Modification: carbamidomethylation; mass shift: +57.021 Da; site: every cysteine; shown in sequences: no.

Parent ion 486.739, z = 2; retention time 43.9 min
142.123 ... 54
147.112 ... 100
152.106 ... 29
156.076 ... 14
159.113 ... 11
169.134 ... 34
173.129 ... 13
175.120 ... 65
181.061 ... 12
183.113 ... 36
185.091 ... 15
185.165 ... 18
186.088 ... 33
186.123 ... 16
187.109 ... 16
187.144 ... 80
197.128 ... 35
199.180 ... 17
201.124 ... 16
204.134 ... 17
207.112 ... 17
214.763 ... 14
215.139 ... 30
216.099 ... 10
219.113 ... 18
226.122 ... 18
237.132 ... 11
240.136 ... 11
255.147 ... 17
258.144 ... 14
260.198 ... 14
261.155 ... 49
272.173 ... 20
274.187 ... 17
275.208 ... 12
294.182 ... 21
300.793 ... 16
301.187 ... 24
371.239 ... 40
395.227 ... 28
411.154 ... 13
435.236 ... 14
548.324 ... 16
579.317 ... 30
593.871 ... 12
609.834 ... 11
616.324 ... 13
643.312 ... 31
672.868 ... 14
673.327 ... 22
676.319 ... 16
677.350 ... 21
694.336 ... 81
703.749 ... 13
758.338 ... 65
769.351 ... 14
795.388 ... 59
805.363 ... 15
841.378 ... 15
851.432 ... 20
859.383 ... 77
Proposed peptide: LTDTM[Oxidation]TFK
Certainty: high
Mods: oxidation on M5 | Matched intensity: 41% | Cleavages seen: 6 of 7 | Observed mass: 971.463 Da
Fragment matches: 147.11: y1; 187.14: a2; 197.13: b2-18; 215.14: b2; 294.18: y2; 395.23: y3; 579.32: y5-64; 643.31: y5; 694.34: y6-64; 758.34: y6; 795.39: y7-64; 841.38: y7-18; 859.38: y7

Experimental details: Species: Rattus norvegicus. Recorded for this sample: strain: Sprague-Dawley; material: liver; treatment: disulfiram; dose: 100 mg/kg body weight; medium: standard diet; time: 12 weeks. The digestion used trypsin. Instrument used: Q Exactive. Fragmentation used: HCD.